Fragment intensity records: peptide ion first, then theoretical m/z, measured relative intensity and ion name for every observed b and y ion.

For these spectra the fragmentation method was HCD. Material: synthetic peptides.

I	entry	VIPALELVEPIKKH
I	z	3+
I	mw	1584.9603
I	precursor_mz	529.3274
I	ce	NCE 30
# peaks
156.077 ... 34 (y1)
213.160 ... 22 (b2)
284.172 ... 5 (y2)
311.705 ... 19 (y5(2+))
376.227 ... 1 (y6(2+))
412.267 ... 2 (y3)
482.303 ... 3 (y8(2+))
546.824 ... 6 (y9(2+))
603.366 ... 20 (y10(2+))
622.404 ... 27 (y5)
623.376 ... 17 (b6)
638.885 ... 15 (y11(2+))
687.411 ... 100 (y12(2+))
751.446 ... 9 (y6)
850.515 ... 8 (y7)
963.599 ... 5 (y8)
1092.641 ... 5 (y9)
1205.725 ... 2 (y10)
END

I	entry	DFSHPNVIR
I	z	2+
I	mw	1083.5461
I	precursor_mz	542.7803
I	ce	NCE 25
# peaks
175.119 ... 8 (y1)
263.103 ... 7 (b2)
288.203 ... 2 (y2)
350.135 ... 3 (b3)
368.217 ... 30 (y6(2+))
411.733 ... 36 (y7(2+))
485.267 ... 28 (y8(2+))
487.194 ... 31 (b4)
501.314 ... 3 (y4)
598.367 ... 100 (y5)
735.426 ... 8 (y6)
797.358 ... 3 (b7)
822.458 ... 9 (y7)
910.442 ... 4 (b8)
END

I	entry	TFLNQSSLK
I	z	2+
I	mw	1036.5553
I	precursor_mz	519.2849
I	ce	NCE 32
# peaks
147.113 ... 8 (y1)
249.123 ... 42 (b2)
260.197 ... 2 (y2)
347.229 ... 4 (y3)
362.207 ... 3 (b3)
395.227 ... 3 (y7(2+))
434.261 ... 8 (y4)
468.761 ... 6 (y8(2+))
476.250 ... 1 (b4)
562.320 ... 8 (y5)
676.362 ... 49 (y6)
789.446 ... 100 (y7)
936.515 ... 6 (y8)
END

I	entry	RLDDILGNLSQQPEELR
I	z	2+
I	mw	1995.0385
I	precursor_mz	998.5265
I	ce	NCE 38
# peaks
175.119 ... 44 (y1)
270.192 ... 11 (b2)
288.203 ... 53 (y2)
385.219 ... 60 (b3)
417.246 ... 20 (y3)
500.246 ... 100 (b4)
613.330 ... 11 (b5)
643.341 ... 24 (y5)
726.414 ... 11 (b6)
771.400 ... 4 (y6)
783.436 ... 7 (b7)
897.479 ... 16 (b8)
899.458 ... 4 (y7)
986.490 ... 11 (y8)
1010.563 ... 9 (b9)
1097.595 ... 7 (b10)
1099.574 ... 7 (y9)
1213.617 ... 4 (y10)
1225.654 ... 11 (b11)
1270.639 ... 18 (y11)
1353.712 ... 13 (b12)
1383.723 ... 13 (y12)
1496.807 ... 31 (y13)
1579.807 ... 4 (b14)
1611.834 ... 11 (y14)
1708.850 ... 2 (b15)
END